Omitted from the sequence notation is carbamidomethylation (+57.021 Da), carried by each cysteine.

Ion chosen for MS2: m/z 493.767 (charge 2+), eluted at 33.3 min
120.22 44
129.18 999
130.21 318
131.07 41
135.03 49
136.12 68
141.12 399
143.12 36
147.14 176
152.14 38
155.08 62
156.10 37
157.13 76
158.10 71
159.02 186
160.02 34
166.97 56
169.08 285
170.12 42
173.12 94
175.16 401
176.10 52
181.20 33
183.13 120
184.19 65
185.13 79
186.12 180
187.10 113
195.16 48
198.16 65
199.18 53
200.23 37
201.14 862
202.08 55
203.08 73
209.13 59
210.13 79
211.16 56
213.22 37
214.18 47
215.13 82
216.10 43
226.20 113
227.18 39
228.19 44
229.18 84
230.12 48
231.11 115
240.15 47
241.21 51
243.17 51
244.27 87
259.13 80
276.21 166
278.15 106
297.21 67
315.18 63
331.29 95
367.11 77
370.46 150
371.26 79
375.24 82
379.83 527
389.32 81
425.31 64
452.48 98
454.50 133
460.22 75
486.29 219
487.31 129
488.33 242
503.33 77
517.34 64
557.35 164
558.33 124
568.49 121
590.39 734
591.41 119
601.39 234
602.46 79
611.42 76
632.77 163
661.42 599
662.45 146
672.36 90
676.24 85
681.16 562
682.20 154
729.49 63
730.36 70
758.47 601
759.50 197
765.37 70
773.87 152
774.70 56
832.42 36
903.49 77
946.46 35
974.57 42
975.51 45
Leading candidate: DLPASNITR, probability 99%
Calculated monoisotopic mass: 985.5193 Da; Share of listed intensity explained: 36%; Bond coverage: 7 of 8; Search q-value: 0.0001; Protein: UDP-galactopyranose mutase (glf, I7GAR6); Location: 181-189; Organism: Mycolicibacterium smegmatis; Observed mass: 985.519 Da; Order taken from the database: D1-L2
Ion assignments:
| m/z | ion |
|---|---|
| 157.13 | y1-18 |
| 175.16 | y1 |
| 201.14 | a2 |
| 229.18 | b2 |
| 276.21 | y2 |
| 331.29 | y6^2 |
| 379.83 | y7^2 |
| 389.32 | y3 |
| 486.29 | y4-17 |
| 503.33 | y4 |
| 590.39 | y5 |
| 591.41 | y5 13C |
| 661.42 | y6 |
| 662.45 | y6 13C |
| 758.47 | y7 |
| 759.50 | y7 13C |

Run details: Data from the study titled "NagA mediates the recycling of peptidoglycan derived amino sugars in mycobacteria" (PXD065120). Origin (species): Mycolicibacterium smegmatis. The sample was digested using trypsin. The mass spectrometer used for acquisition was Orbitrap Fusion. The fragment scans are low resolution (about ±0.5 m/z).